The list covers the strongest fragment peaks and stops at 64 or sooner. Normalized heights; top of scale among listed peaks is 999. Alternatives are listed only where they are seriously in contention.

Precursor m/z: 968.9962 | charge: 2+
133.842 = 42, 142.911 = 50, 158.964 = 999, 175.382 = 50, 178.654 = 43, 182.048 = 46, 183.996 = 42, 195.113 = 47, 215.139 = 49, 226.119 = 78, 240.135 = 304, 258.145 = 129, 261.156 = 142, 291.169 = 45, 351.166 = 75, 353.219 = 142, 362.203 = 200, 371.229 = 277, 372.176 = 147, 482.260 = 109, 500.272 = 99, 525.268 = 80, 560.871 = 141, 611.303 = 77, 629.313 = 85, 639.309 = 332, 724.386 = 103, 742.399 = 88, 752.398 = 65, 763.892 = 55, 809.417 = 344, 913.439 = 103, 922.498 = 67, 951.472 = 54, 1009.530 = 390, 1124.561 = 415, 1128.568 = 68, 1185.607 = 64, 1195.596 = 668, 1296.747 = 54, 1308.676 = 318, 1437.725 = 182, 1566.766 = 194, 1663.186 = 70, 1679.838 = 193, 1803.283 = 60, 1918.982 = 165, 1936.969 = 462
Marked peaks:
261.156 y2 +NK
362.203 y3 +T
525.268 y4 +Y
639.309 y5 +N
752.398 y6 +I
809.417 y7 +G
922.498 y8 +L
1009.530 y9 +S
1124.561 y10 +D
1195.596 y11 +A
1308.676 y12 +I
1437.725 y13 +E
1566.766 y14 +E
1679.838 y15 +L
258.145 b2 +EK
371.229 b3 +L
500.272 b4 +E
629.313 b5 +E
742.399 b6 +I
1128.568 b10
1185.607 b11 +G
240.135 b2-H2O
353.219 b3-H2O
482.260 b4-H2O
611.303 b5-H2O
724.386 b6-H2O
372.176 internal-LEE
Best hit: EKLEEIADSLGINYTNK
Confidence: 99%
Other possibilities: n/a
Modified residues: none
Error: -0.6 ppm
Matched intensity: 66%
Cleavages seen: 14 of 16
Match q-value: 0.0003
Source protein: TatA subunit of twin-arginine targeting system (tatA2, A0A060HRH2)
Taxon: Nitrososphaera viennensis
Neutral mass: 1935.978 Da

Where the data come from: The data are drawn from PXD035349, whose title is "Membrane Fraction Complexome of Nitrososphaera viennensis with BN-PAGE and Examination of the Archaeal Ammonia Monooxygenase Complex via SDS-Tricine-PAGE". The sample was obtained from Nitrososphaera viennensis EN76. Sample conditions: strain: EN76; material: membrane fraction; medium: freshwater medium with ammonium chloride and pyruvate; setting: continuous bioreactor culture; extract: n-dodecyl-beta-D-maltoside solubilised membrane proteins, gel bands. Protease used: trypsin. Spectra from Q Exactive HF. Note that fragments of known charge are reported as if singly charged.